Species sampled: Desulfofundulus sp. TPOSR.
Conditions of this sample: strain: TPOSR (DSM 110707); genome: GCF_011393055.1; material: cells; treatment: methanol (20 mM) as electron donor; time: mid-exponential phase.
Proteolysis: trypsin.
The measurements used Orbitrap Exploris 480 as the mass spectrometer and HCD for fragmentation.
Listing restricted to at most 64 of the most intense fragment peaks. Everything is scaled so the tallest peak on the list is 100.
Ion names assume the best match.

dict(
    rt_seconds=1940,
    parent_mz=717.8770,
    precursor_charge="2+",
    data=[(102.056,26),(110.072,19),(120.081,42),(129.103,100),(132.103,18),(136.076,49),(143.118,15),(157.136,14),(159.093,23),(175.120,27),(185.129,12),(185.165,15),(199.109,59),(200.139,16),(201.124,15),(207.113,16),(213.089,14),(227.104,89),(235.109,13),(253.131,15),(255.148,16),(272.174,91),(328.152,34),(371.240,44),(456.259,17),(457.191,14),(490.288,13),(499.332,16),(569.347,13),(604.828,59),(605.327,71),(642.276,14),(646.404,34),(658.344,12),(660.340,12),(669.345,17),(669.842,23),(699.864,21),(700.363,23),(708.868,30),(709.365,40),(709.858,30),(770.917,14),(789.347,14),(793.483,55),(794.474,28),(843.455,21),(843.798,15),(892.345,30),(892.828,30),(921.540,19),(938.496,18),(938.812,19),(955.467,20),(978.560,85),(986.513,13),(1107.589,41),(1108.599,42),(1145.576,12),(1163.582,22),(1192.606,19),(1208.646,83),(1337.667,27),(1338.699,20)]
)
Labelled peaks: 102.056 imm(E); 120.081 imm(F); 175.120 y1; 199.109 a2; 227.104 b2; 255.148 y2-NH3; 272.174 y2; 328.152 b3; 371.240 y3; 457.191 b4; 499.332 y4; 604.828 y10^2; 605.327 y10^2+i; 642.276 b6; 646.404 y5; 660.340 y11-H2O^2; 669.345 y11^2; 669.842 y11^2+i; 708.868 prec-H2O^2; 709.365 prec-NH3^2; 789.347 b7; 793.483 y6; 921.540 y7; 978.560 y8; 1107.589 y9; 1108.599 y9+i; 1145.576 b10-H2O; 1163.582 b10; 1208.646 y10; 1337.667 y11
Interpretation: PETEGQFFKVPR
Confidence in the match: confident
Mods: none; Theoretical neutral mass: 1433.7303 Da; Precursor error: +6.4 ppm; Share of listed intensity explained: 61%; Protein match: Aspartyl/glutamyl-tRNA(Asn/Gln) amidotransferase subunit C (gatC, A0A1M6IU07); Location: 80-91; Neutral mass: 1433.739 Da; Residues whose order the peaks leave open: none